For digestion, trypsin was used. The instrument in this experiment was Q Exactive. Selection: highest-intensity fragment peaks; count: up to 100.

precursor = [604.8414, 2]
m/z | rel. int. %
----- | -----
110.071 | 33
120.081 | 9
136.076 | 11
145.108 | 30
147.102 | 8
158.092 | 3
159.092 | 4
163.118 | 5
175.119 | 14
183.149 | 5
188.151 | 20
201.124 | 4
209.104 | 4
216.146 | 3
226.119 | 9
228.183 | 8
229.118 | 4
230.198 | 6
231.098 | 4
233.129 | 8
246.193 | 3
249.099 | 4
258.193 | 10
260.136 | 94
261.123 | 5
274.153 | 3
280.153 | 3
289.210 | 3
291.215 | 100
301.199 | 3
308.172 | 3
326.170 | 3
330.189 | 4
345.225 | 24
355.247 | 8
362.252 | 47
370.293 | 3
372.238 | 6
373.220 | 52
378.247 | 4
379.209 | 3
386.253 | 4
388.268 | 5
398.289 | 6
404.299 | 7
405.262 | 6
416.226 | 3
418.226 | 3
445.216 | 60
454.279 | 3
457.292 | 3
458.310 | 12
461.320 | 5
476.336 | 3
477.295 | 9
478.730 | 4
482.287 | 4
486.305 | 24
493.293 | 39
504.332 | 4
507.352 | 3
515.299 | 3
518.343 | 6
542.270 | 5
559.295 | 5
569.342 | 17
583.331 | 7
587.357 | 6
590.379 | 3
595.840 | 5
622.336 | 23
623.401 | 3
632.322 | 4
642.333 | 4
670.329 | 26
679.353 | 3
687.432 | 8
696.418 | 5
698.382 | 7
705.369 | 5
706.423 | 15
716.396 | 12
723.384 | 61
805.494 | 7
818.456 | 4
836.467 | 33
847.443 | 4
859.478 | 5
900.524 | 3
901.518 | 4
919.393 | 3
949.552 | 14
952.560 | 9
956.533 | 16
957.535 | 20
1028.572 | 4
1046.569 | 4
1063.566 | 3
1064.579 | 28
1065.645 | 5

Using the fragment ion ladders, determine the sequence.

The precursor ion at m/z 604.8414 carries charge 2+, so its neutral mass is 1207.668 Da.

y series, read from the C-terminus, beginning at water plus a proton (19.018):
y1 291.215: +272.197 = K(+144.10)
y2 362.252: +71.037 = A
y3 493.293: +131.041 = M
y4 622.336: +129.043 = E
y5 723.384: +101.048 = T
y6 836.467: +113.083 = L/I
y7 949.552: +113.085 = L/I
Final y -> MH+: 259.12 = D with the terminal +144.10

b series read N-terminus first; origin at a proton (1.007):
b1 260.136: +259.129 = D with the terminal +144.10
b2 373.220: +113.084 = L/I
b3 486.305: +113.085 = L/I
b4 587.357: +101.052 = T
b5 716.396: +129.039 = E
b6 847.443: +131.047 = M
Gap from the last b ion to MH+ - H2O: 343.22 = a gap that may be A + K(+144.10) (this step gives no order)

The peptide assignment is [iTRAQ4plex]-DILTEMAK[iTRAQ4plex], for which the calculated mass is 1207.673 Da. These steps cannot tell L from I.

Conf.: 0.99
Peaks accounted for:
291.22 → y1
362.25 → y2
493.29 → y3
622.34 → y4
723.38 → y5
836.47 → y6
949.55 → y7
260.14 → b1
373.22 → b2
486.31 → b3
587.36 → b4
716.40 → b5
847.44 → b6
705.37 → y5-H2O
818.46 → y6-H2O
569.34 → b4-H2O
698.38 → b5-H2O
345.23 → a2
458.31 → a3
595.84 → precursor-H2O 2+
231.10 → int. TE
145.11 → cleaved tag